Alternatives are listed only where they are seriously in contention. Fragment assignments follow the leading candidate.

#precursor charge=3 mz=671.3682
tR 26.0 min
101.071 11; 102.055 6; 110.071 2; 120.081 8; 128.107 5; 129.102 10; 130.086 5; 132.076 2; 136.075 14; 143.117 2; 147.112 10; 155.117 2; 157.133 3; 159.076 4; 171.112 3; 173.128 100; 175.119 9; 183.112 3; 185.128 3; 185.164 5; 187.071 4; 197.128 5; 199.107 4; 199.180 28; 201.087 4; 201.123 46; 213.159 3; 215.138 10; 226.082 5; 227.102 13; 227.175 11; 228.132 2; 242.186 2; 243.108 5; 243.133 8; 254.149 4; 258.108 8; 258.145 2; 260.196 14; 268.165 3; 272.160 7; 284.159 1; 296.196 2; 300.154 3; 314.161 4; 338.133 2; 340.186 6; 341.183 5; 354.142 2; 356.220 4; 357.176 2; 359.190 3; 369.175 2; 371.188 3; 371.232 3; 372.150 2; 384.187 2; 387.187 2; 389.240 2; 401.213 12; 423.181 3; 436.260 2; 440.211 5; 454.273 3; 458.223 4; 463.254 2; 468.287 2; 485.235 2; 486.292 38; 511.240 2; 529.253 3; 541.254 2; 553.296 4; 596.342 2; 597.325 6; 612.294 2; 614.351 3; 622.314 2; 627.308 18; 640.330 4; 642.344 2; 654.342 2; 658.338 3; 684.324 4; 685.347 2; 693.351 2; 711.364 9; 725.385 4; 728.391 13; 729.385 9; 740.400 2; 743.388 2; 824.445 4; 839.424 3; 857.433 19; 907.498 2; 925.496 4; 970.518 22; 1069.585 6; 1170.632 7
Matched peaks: 147.11 [y_1]; 260.20 [y_2]; 389.24 [y_3]; 486.29 [y_4]; 614.35 [y_5]; 728.39 [y_6]; 857.43 [y_7]; 970.52 [y_8]; 1069.59 [y_9]; 1170.63 [y_10]; 201.12 [b_2]; 272.16 [b_3]; 359.19 [b_4]; 658.34 [b_7]; 129.10 [y_1-18]; 130.09 [y_1-17]; 242.19 [y_2-18]; 596.34 [y_5-18]; 597.33 [y_5-17]; 839.42 [y_7-18]; 183.11 [b_2-18]; 254.15 [b_3-18]; 341.18 [b_4-18]; 640.33 [b_7-18]; 711.36 [b_8-18]; 824.45 [b_9-18]; 925.50 [b_10-18]; 173.13 [a_2]; 143.12 [VA-28 internal]; 157.13 [AL-28 internal]; 159.08 [AS internal]; 171.11 [VA internal]; 185.13 [AL internal]; 185.16 [VL-28 internal]; 187.07 [GE internal]; 197.13 [LT-18 internal]; 199.11 [PE-28 internal]; 201.09 [EA internal]; 213.16 [VL internal]; 215.14 [LT internal]; 227.10 [PE internal]; 243.11 [NQ internal]; 243.13 [LE internal]; 258.11 [GEA internal]; 258.15 [VAS internal]; 300.15 [LGE internal]; 340.19 [PEL internal]; 354.14 [ENQ-18 internal]; 357.18 [LEN internal]; 372.15 [ENQ internal]; 387.19 [SLGE internal]; 485.24 [LENQ internal]; 101.07 [Imm-Q]; 102.06 [Imm-E]
Best candidate: TVASLGEALTVLENQPELK (confidence 0.99)
Molecular formula: C88H150N22O31; Monoisotopic mass: 2011.0837 Da; Matched intensity: 69%; Precursor neutral mass: 2011.083 Da; Order taken from the database: T1-V2, L5-E7, A8-L9

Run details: The digest was prepared with trypsin. Fragment spectra were generated by HCD and measured on Q Exactive HF.